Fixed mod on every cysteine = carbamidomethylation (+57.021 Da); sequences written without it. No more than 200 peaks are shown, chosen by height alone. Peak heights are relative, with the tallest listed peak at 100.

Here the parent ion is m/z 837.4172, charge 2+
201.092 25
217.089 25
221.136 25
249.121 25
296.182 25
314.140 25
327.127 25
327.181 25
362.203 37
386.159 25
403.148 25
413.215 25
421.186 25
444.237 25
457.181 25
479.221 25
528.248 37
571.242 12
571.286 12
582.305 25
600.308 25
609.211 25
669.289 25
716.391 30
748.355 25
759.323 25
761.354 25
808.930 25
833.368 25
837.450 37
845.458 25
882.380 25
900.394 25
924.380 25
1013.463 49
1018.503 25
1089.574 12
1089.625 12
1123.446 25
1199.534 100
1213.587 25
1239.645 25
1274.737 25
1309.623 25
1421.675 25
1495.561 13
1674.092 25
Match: TFLIWINEEDHTR (0.99)
PTMs: none | Formula: C76H112N20O23 | Calculated mass: 1672.8209 Da | Bond coverage: 6 of 12 | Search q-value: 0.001 | Order not shown by the fragments: T1-F2, I6-E9, H11-R13
Explained peaks: 249.121 b2, 362.203 b3, 413.215 y3, 528.248 y4, 1013.463 y8, 1199.534 y9

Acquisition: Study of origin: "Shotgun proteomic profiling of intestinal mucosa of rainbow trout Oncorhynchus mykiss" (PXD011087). Source organism: Oncorhynchus mykiss. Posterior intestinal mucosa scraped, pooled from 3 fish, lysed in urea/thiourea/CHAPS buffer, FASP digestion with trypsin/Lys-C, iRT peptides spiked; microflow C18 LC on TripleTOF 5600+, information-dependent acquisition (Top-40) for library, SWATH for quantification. The sample: material: posterior intestinal mucosa; treatment: Yersinia ruckeri biotype 1 (CSF007-82) bath exposure; time: 3 days post exposure; extract: FASP tryptic digest. Digestion enzyme: trypsin. The mass spectrometer used for acquisition was TripleTOF 5600.